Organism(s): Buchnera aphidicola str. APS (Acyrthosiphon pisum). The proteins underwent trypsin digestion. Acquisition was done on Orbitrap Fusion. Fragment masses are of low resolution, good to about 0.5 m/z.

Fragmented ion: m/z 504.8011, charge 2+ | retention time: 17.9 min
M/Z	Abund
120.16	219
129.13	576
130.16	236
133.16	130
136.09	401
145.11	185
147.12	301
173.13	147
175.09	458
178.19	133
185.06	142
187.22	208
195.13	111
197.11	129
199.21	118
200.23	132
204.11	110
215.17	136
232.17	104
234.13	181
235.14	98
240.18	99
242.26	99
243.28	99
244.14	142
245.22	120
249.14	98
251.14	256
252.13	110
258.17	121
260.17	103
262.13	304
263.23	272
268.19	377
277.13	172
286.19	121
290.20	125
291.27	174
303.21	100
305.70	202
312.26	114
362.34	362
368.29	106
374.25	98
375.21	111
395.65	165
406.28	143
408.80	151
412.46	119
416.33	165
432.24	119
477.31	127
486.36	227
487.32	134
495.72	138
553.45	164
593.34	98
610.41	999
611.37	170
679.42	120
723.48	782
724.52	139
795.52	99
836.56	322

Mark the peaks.
y1 +R: 175.09
y2 +Q: 303.21
y3 +I: 416.33
y4 +H: 553.45
y5 +G: 610.41
y5++: 305.70
y6 +L: 723.48
y6++: 362.34
y7 +I: 836.56
b2 +AT: 173.13
b3 +I: 286.19
b3-H2O: 268.19
a2: 145.11
a3: 258.17
b6 or y5-NH3: 593.34
y5 isotope: 611.37
y6 isotope: 724.52

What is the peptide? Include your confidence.
ATILGHIQR
Assignment confidence: very strong, 99%

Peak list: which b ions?
b2 and b3.